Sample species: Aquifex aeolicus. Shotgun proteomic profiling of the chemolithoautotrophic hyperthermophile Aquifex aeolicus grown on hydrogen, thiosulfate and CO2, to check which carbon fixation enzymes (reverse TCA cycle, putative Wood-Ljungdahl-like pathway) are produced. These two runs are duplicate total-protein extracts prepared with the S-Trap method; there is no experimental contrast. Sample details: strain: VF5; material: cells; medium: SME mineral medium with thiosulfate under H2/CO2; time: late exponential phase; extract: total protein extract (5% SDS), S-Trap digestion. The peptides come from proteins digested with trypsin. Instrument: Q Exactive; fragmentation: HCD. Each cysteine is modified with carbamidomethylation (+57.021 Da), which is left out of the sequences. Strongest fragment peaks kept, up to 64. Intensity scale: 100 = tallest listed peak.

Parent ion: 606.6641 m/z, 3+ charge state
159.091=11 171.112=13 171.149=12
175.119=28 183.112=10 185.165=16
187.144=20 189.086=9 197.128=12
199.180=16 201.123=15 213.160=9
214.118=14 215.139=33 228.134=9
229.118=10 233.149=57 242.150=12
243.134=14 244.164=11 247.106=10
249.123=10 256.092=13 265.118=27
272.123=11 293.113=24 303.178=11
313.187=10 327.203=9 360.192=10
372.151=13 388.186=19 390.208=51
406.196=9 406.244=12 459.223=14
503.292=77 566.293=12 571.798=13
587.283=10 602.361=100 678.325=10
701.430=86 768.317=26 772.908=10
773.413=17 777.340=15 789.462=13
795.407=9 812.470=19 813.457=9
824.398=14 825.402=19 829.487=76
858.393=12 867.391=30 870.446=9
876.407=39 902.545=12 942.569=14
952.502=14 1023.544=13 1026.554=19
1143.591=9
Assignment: EYIAQGDVIQVVLSQR
Certainty: 99%
Modifications: none
Calculated mass: 1816.9683 Da
Precursor error: +1.2 ppm
Intensity explained: 58%
Bonds covered: 11 of 15
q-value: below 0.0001
Species: Aquifex aeolicus
Neutral mass: 1816.970 Da
Assigned peaks:
  175.12 y1+
  303.18 y2+
  390.21 y3+
  503.29 y4+
  602.36 y5+
  701.43 y6+
  829.49 y7+
  942.57 y8+
  293.11 b2+
  406.20 b3+
  777.34 b7+
  876.41 b8+
  812.47 y7-NH3+
  406.24 y7-H2O++
  388.19 b3-H2O+
  459.22 b4-H2O+
  587.28 b5-H2O+
  858.39 b8-H2O+
  265.12 a2+
  183.11 internal LS-H2O
  185.17 internal VI-CO
  201.12 internal LS
  213.16 internal VI
  228.13 internal QV
  242.15 internal IQ
  272.12 internal GDV
  313.19 internal IAQ
  327.20 internal QVV
  372.15 internal AQGD